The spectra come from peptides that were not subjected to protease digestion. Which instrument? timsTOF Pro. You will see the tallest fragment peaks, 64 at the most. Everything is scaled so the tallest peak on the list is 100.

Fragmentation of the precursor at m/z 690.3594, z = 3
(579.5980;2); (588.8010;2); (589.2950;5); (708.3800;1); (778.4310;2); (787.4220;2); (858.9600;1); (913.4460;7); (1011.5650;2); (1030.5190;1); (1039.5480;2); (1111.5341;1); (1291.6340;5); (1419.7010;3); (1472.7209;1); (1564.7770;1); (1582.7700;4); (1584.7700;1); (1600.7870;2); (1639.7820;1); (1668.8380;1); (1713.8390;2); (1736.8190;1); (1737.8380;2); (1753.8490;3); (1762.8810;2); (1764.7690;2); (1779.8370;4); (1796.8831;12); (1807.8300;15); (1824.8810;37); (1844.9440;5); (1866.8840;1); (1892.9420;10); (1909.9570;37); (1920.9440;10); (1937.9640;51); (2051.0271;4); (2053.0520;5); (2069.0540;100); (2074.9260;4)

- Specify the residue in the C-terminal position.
  Leucine or isoleucine (L/I)

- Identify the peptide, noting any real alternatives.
  SHQKRAPSFHDKYGNAIL (99%)

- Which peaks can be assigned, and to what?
  778.4310 y7; 1030.5190 y9; 589.2950 y10++; 858.9600 y15++; 1844.9440 y16; 708.3800 b6; 1039.5480 b9; 588.8010 b10++; 1291.6340 b11; 1419.7010 b12; 1582.7700 b13; 1639.7820 b14; 1753.8490 b15; 1824.8810 b16; 1937.9640 b17; 787.4220 b7-H2O; 1564.7770 b13-H2O; 1736.8190 b15-NH3; 1807.8300 b16-NH3; 1920.9440 b17-NH3; 1796.8831 a16; 1909.9570 a17; 2069.0540 precursor